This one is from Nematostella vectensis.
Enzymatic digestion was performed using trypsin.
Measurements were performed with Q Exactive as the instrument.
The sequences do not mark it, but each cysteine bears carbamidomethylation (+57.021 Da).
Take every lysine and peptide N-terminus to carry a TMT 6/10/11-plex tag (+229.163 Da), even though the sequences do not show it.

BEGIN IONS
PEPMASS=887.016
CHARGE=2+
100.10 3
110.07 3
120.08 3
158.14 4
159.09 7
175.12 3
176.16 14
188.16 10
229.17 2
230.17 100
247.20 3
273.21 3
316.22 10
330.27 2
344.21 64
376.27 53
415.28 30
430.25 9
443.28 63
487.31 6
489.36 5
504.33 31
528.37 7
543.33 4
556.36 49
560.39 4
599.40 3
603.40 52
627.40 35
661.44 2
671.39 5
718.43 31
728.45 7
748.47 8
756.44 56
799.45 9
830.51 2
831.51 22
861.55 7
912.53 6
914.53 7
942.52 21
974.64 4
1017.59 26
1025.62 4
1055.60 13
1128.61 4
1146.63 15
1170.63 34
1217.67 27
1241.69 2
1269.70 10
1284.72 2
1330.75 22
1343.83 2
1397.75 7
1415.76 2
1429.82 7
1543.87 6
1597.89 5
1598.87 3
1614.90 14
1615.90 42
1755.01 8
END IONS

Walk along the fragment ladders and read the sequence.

A precursor at m/z 887.016 with charge 2+ means a neutral mass of 1772.017 Da.

y series (read from the C-terminus; start 19.018, water plus a proton):
y1 376.27: +357.25 = K(+229.16)
y2 504.33: +128.06 = Q
y3 603.40: +99.07 = V
y4 718.43: +115.03 = D
y5 831.51: +113.08 = L/I
y6 1017.59: +186.08 = W
y7 1146.63: +129.04 = E
y8 1217.67: +71.04 = A
y9 1330.75: +113.08 = L/I
y10 1429.82: +99.07 = V
Mass difference, last y ion to MH+: 343.20 = N with the terminal +229.16

We read the b series from the N-terminus, starting from a proton (1.007):
b1 344.21: +343.20 = N with the terminal +229.16
b2 443.28: +99.07 = V
b3 556.36: +113.08 = L/I
b4 627.40: +71.04 = A
b5 756.44: +129.04 = E
b6 942.52: +186.08 = W
b7 1055.60: +113.08 = L/I
b8 1170.63: +115.03 = D
b9 1269.70: +99.07 = V
b10 1397.75: +128.05 = Q
Whole peptide (MH+, less water) minus the last b ion: 357.26 = K(+229.16)

matched_peptide = NVLAEWLDVQK; calculated_mass = 1772.024 Da. Note that the steps do not separate L from I.

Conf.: high, 99%
Marked peaks: {"y1": 376.27, "y2": 504.33, "y3": 603.40, "y4": 718.43, "y5": 831.51, "y6": 1017.59, "y7": 1146.63, "y8": 1217.67, "y9": 1330.75, "y10": 1429.82, "b1": 344.21, "b2": 443.28, "b3": 556.36, "b4": 627.40, "b5": 756.44, "b6": 942.52, "b7": 1055.60, "b8": 1170.63, "b9": 1269.70, "b10": 1397.75, "y2-NH3": 487.31, "y7-H2O": 1128.61, "a1": 316.22, "a2": 415.28, "a3": 528.37, "a4": 599.40, "a5": 728.45, "a6": 914.53, "imm(W)": 159.09, "tag ion": 230.17}